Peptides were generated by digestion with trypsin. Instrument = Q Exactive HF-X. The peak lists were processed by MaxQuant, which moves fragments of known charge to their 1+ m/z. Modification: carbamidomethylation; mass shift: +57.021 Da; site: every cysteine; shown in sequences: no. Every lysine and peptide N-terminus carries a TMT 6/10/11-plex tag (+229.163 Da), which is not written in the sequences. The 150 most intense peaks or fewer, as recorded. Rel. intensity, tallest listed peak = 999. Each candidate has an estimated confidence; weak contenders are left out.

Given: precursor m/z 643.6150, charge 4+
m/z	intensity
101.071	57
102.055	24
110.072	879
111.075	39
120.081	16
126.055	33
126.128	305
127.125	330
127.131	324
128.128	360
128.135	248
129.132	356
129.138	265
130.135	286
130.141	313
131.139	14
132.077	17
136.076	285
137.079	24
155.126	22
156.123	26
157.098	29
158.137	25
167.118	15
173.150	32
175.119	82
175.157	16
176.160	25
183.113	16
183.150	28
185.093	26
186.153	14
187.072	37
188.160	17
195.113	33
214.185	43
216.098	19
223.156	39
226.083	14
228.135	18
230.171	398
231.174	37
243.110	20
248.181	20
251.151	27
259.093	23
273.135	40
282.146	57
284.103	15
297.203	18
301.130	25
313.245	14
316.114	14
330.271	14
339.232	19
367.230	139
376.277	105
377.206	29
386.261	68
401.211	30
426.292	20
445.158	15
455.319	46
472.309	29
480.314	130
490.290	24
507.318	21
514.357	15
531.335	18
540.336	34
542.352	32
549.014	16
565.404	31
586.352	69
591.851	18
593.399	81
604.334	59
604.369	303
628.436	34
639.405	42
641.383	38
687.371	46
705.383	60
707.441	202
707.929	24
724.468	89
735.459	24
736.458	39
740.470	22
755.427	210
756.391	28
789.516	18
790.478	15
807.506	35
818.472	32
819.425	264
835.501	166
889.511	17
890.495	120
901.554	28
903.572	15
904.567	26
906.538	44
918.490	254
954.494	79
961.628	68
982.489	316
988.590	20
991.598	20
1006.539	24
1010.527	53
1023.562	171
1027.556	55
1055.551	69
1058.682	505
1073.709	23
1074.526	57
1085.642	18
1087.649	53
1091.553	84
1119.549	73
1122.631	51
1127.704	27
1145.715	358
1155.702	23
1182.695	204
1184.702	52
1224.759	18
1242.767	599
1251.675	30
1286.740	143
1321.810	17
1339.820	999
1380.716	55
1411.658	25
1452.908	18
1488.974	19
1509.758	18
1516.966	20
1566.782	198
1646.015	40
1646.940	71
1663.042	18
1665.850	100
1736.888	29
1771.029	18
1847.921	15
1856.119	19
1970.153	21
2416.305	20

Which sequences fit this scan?
M[Oxidation]LNTNYHLPPSPKPMK
Certainty: near certain, 99%
Other candidates: none

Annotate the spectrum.
- 110.072: H immonium
- 111.075: H immonium 13C
- 126.128: tag reporter
- 127.125: tag reporter
- 127.131: tag reporter
- 128.128: tag reporter
- 128.135: tag reporter
- 129.132: tag reporter
- 129.138: tag reporter
- 130.135: tag reporter
- 130.141: tag reporter
- 131.139: tag reporter
- 136.076: Y immonium
- 137.079: Y immonium 13C
- 157.098: internal PS-CO
- 167.118: internal PP-CO
- 185.093: internal PS
- 195.113: internal PP
- 216.098: internal NT
- 223.156: internal HL-CO
- 228.135: internal LN
- 230.171: whole tag
- 231.174: whole tag 13C
- 251.151: internal HL
- 273.135: internal YH-CO
- 282.146: internal PPS
- 301.130: internal YH
- 376.277: y1
- 377.206: b1
- 426.292: b2-CH4SO
- 455.319: internal PK
- 490.290: b2
- 507.318: y2
- 540.336: b3-CH4SO
- 542.352: internal SPK
- 604.334: b3
- 604.369: y3
- 639.405: internal PSPK
- 641.383: b4-CH4SO
- 687.371: b4-H2O
- 705.383: b4
- 736.458: internal PPSPK
- 755.427: b5-CH4SO
- 819.425: b5
- 918.490: b6-CH4SO
- 954.494: a6
- 961.628: y4
- 982.489: b6
- 1055.551: b7-CH4SO
- 1058.682: y5
- 1091.553: a7
- 1119.549: b7
- 1127.704: y6-H2O
- 1145.715: y6
- 1224.759: y7-H2O
- 1242.767: y7
- 1321.810: y8-H2O
- 1339.820: y8
- 1452.908: y9